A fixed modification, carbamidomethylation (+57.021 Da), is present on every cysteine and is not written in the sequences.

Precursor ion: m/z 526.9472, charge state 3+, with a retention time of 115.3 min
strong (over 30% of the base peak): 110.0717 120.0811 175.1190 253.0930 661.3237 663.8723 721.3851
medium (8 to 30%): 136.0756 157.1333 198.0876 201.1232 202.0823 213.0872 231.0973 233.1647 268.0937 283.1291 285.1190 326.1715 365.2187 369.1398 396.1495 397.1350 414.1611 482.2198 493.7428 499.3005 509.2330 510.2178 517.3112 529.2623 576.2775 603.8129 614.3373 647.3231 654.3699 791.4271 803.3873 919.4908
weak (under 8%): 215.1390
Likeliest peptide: HDVTEPIRLEVDR
ID confidence: 0.90
Theoretical neutral mass: 1577.8162 Da
Bond coverage: 4 of 12
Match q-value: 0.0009
Precursor neutral mass: 1577.820 Da
Stretches of unproven order: T4-D12
Peaks accounted for: y1 (175.1190) | y10++ (614.3373) | y11++ (663.8723) | y12++ (721.3851) | b2 (253.0930) | int(VT) (201.1232) | int(TE-H2O) (213.0872) | int(TE) (231.0973) | Imm-H (110.0717)
Probably mixed in: FIDGMVQHHTGALR (3+, m/z 527.94): y5 (517.3112) | y6 (654.3699) | y7 (791.4271) | y8 (919.4908)

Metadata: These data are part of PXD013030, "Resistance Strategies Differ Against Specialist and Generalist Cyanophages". Sample details: organism: Synechococcus; treatment: cyanophage infection. Proteolytic enzyme: trypsin. Acquisition details: instrument Q Exactive, fragmentation HCD.